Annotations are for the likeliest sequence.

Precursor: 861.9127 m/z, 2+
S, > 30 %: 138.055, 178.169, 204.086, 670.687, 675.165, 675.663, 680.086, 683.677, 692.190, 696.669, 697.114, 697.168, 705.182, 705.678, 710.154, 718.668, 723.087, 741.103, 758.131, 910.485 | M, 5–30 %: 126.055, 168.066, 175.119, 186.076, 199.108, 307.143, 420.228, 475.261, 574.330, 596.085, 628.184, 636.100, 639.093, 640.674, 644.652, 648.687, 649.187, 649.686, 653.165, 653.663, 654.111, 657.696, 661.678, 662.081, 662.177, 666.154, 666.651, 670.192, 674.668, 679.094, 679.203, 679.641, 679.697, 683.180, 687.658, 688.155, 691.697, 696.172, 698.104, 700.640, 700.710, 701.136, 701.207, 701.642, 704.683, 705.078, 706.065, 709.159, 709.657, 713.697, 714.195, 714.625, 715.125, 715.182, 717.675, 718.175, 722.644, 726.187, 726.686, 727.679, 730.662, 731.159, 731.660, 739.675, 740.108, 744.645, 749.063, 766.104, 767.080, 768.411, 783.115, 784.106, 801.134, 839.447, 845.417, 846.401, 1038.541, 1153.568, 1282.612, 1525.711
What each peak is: 175.12 is y1+ | 199.11 is b2+ | 420.23 is y8++ | 475.26 is y4+ | 574.33 is y5+ | 768.41 is y7+ | 839.45 is y8+ | 910.49 is y9+ | 1038.54 is y10+ | 1153.57 is y11+ | 1282.61 is y12+
Interpretation: TPNQEDQAAGHVTQAR
Estimated confidence: 90%
Alternative assignments: none found
Modifications: none
Formula: C69H111N25O27
Theoretical neutral mass: 1721.8081 Da
Error: +1.6 ppm
Backbone bonds with an ion: 10 of 15
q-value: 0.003
Observed mass: 1721.811 Da
Cleavage: one end was not made by the enzyme
Order taken from the database: T1-P2, N3-Q4, G10-H11, T13-A15

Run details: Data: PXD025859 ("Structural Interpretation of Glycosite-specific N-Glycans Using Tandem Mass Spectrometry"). Recorded for this sample: organism: Mus musculus; material: brain; treatment: untreated; extract: C18 desalting, MAX then HILIC glycopeptide enrichment. The peptides come from proteins digested with trypsin. Setup: Orbitrap Fusion Lumos, HCD.